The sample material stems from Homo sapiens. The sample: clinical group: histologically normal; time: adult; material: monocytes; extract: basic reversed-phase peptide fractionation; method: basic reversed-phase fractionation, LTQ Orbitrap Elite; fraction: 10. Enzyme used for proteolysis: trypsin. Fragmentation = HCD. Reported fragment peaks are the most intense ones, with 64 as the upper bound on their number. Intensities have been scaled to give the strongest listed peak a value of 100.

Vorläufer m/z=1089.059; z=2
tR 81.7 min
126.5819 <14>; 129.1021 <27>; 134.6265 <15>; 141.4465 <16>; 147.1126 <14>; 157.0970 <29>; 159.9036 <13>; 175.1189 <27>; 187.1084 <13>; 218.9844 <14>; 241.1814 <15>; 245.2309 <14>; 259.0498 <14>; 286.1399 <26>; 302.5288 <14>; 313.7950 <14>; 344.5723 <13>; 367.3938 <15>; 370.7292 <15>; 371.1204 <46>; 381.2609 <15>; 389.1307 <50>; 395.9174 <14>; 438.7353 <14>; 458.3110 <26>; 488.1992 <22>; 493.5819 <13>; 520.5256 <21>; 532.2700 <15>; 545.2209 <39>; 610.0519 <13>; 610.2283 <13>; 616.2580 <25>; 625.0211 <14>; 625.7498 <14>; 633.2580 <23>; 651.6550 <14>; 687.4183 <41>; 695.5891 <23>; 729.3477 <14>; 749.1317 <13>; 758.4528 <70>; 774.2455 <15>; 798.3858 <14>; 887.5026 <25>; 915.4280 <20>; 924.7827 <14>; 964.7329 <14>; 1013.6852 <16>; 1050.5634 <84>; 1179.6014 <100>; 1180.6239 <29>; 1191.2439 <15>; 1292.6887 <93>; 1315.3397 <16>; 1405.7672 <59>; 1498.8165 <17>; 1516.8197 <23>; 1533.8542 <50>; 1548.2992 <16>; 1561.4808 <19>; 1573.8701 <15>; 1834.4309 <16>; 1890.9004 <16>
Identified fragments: y11 = 1179.6014, y12 = 1292.6887, y10 = 1050.5634, y8 = 758.4528, y13 = 1405.7672, internal EGSD = 389.1307, y7 = 687.4183, b5 = 545.2209, b1 = 157.0970, a1 = 129.1021, y1 = 175.1189, b2 = 286.1399, y4 = 458.3110, y9 = 887.5026, y14-17 = 1516.8197
Best hit: [Carbamyl]-LEGSDVQLLEYEASAAGLIR (very high)
Modifications: carbamylation on the N-terminus; Formula: C94H153N25O34; Bonds covered: 12 of 19; Protein match: Dipeptidyl peptidase 3 (DPP3, Q9NY33); Position in protein: 679-698; Order taken from the database: G3-D5, V6-Q7, S14-A16, G17-I19